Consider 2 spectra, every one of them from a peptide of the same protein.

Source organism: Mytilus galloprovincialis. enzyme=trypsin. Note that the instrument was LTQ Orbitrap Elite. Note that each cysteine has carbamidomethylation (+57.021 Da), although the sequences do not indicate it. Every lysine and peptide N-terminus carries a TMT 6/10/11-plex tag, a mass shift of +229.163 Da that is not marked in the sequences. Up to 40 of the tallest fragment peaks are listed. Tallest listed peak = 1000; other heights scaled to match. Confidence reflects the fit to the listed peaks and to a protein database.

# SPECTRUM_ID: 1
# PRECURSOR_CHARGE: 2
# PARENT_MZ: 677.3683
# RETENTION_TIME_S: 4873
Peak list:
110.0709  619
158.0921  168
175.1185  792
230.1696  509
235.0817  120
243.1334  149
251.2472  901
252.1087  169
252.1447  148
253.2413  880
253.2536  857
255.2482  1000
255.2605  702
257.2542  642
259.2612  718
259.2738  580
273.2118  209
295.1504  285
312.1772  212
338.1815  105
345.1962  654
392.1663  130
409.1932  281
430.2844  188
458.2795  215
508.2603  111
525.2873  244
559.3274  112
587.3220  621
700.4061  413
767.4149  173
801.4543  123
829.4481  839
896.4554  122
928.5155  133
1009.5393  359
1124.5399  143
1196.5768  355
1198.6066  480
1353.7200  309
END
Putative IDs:
1. DIELEVNHR	0.99
Peak annotations:
* 175.1185 = y1
* 312.1772 = y2
* 525.2873 = y4
* 767.4149 = y6
* 896.4554 = y7
* 1009.5393 = y8
* 345.1962 = b1
* 458.2795 = b2
* 587.3220 = b3
* 700.4061 = b4
* 829.4481 = b5
* 928.5155 = b6
* 158.0921 = y1-NH3
* 295.1504 = y2-NH3
* 409.1932 = y3-NH3
* 508.2603 = y4-NH3
* 430.2844 = a2
* 559.3274 = a3
* 801.4543 = a5
* 1353.7200 = prec
* 243.1334 = internal-IE
* 252.1087 = internal-NH
* 110.0709 = imm(H)
* 230.1696 = cleaved tag

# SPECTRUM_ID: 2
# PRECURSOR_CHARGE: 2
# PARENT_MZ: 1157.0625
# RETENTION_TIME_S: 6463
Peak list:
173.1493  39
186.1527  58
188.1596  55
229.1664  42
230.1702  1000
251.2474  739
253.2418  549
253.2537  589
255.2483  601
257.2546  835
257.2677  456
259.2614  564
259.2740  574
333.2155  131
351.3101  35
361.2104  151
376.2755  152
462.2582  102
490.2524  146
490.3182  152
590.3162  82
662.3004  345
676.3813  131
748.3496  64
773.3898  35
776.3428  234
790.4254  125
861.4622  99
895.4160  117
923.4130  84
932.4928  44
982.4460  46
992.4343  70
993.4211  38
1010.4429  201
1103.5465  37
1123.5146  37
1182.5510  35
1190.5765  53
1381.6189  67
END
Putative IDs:
1. MEGDNFSLSGNAANGENK	0.99
Peak annotations:
* 376.2755 = y1
* 490.3182 = y2
* 676.3813 = y4
* 790.4254 = y5
* 861.4622 = y6
* 932.4928 = y7
* 361.2104 = b1
* 490.2524 = b2
* 662.3004 = b4
* 776.3428 = b5
* 923.4130 = b6
* 1010.4429 = b7
* 1381.6189 = b11
* 773.3898 = y5-NH3
* 992.4343 = b7-H2O
* 993.4211 = b7-NH3
* 333.2155 = a1
* 462.2582 = a2
* 748.3496 = a5
* 895.4160 = a6
* 982.4460 = a7
* 230.1702 = cleaved tag

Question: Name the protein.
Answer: VWFD domain-containing protein (MGAL_10B092382A, A0A8B6HNF8).